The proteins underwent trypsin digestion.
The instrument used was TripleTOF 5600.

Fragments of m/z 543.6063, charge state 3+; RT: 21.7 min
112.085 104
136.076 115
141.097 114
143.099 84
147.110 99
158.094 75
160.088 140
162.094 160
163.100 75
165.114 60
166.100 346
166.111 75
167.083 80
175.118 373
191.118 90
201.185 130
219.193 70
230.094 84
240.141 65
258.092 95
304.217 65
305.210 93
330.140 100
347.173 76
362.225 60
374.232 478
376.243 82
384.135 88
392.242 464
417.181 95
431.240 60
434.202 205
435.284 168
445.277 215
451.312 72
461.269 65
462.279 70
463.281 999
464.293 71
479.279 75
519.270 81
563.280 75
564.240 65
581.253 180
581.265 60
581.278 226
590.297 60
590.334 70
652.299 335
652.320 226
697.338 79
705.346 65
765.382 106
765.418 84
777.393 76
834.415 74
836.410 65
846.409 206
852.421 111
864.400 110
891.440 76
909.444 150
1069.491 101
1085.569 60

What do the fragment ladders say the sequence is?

The precursor appears at m/z 543.6063 with charge 3+; its neutral mass is 1627.797 Da.

Reading the y ions from the C-terminus, with water plus a proton (19.018) as the start:
y1 175.118: +156.100 = R
y3 347.173: +172.055 = a gap that fits D + G (order open)
y4 434.202: +87.029 = S
y5 581.265: +147.063 = F
y6 652.299: +71.034 = A
y7 765.382: +113.083 = L/I
y8 852.421: +87.039 = S
y9 909.444: +57.023 = G
y10 1069.491: +160.047 = C(+57.02)
Spacing between the final y ion and MH+: 559.31 = unidentified residues

b series, read from the N-terminus, starting from a proton (1.007):
b1 392.242: +391.235 = S with the terminal +304.21
b2 463.281: +71.039 = A
b 777.393: +314.112 = unidentified residues

Between the cleavages of b 463.281 and y 1069.491, by the precursor mass: 97.04 = P

What the steps support is (itraq8)-SAPC(cam)GSLAFS{172.055}R; they leave the rest open. Mass does not tell L from I, so L stands for either.

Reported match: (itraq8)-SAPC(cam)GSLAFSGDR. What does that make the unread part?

- GD: calculated 172.048, observed 172.055
Total: 1627.793 Da calculated, 1627.797 Da from the precursor.

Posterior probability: 99%
Interpreted peaks: y1-NH3 = 158.09; y1 = 175.12; int(PC(cam)-CO) = 230.09; int(PC(cam)) = 258.09; whole tag = 305.21; y3-NH3 = 330.14; y3 = 347.17; b1 = 392.24; y4 = 434.20; a2 = 435.28; b2-H2O = 445.28; b2 = 463.28; y5-NH3 = 564.24; y5 = 581.27; y6 = 652.30; y7 = 765.38; b5 = 777.39; y8-H2O = 834.42; b6-H2O = 846.41; y8 = 852.42; y9-H2O = 891.44; y9 = 909.44; y10 = 1069.49